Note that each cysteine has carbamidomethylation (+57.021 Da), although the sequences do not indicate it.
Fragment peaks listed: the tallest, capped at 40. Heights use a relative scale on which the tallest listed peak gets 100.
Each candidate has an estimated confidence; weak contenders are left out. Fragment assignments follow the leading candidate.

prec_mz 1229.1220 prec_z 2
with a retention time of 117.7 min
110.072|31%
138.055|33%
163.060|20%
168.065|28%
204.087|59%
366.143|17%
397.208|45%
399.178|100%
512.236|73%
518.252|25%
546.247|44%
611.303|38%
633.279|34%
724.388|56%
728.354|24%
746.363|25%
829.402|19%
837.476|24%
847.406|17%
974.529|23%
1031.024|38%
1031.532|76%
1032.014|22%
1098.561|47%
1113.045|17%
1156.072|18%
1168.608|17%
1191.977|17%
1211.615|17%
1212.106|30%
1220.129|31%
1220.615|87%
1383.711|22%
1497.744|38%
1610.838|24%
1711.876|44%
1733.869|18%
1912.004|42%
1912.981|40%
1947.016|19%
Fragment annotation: y3 (397.208) | y4 (512.236) | y5 (611.303) | y6 (724.388) | y7 (837.476) | y8 (974.529) | y10 (1168.608) | y12 (1383.711) | y13 (1497.744) | y14 (1610.838) | y15 (1711.876) | y17 (1912.004) | y19²⁺ (1098.561) | b3 (399.178) | b4 (546.247) | b5 (633.279) | b6 (746.363) | b7 (847.406) | b15 (1733.869) | b18²⁺ (1031.024) | b20²⁺ (1156.072) | b6-H2O (728.354) | b7-H2O (829.402) | a4 (518.252) | precursor-H2O²⁺ (1220.129) | precursor-NH3²⁺ (1220.615) | Imm-H (110.072) | b18²⁺+i (1031.532)
Peptide matches:
#1 FNHFSLTLNTNHGHILVDYSK (99%)
Mods: none; Molecular formula: C112H165N31O32; Mass error: +2.3 ppm; Explained intensity: 77%; Cleavages seen: 16 of 20; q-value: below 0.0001

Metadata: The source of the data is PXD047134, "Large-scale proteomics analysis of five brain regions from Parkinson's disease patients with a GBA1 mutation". Source species: Homo sapiens. Non-targeted proteomics of post-mortem brain tissue from Parkinson's disease patients with a GBA1 mutation, idiopathic Parkinson's disease patients and matched controls. The study asks how protein levels and pathways differ between these groups across five brain regions. Sample conditions: material: brain tissue; clinical group: idiopathic Parkinson's disease. Protein digestion was performed with trypsin. Precursors were fragmented using HCD; instrument: Q Exactive HF.